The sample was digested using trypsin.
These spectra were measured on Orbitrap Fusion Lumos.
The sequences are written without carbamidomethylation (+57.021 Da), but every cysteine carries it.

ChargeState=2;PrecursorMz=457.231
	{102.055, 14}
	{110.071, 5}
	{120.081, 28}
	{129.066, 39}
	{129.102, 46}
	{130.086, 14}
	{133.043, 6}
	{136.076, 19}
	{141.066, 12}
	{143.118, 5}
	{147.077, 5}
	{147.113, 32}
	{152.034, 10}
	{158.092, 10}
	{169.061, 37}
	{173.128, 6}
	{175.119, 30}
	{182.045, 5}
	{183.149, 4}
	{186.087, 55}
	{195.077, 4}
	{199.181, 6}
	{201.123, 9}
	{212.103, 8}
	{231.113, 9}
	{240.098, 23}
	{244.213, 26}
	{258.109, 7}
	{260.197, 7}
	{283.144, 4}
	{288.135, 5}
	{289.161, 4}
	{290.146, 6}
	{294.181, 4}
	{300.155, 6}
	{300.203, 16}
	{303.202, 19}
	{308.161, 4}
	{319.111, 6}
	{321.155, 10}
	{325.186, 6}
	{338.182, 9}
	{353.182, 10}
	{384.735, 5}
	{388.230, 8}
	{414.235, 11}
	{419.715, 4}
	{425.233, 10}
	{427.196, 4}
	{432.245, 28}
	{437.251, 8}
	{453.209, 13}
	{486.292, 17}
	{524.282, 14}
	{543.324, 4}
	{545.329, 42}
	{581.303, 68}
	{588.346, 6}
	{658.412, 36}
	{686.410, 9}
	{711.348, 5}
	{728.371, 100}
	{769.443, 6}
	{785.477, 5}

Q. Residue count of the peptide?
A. It contains 8 residues.

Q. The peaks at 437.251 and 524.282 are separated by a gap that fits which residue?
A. It works out to 87.031, which fits serine (S) (residue mass 87.032).

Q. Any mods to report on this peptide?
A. No modifications to list.

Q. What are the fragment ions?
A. 175.119 (y1); 338.182 (y2); 437.251 (y3); 524.282 (y4); 581.303 (y5); 728.371 (y6); 186.087 (b2); 321.155 (y2-NH3); 711.348 (y6-NH3); 419.715 (y7-H2O^2); 169.061 (b2-NH3); 158.092 (a2); 120.081 (Imm-F); 136.076 (Imm-Y)

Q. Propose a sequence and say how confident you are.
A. GQFGSVYR (near certain)

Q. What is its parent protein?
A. Protein kinase, putative (EHI_141930, C4LW39), residues 32 to 39.

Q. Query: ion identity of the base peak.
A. The identity of the m/z 728.371 peak is y6: the last 6 residues (FGSVYR), charge 1+.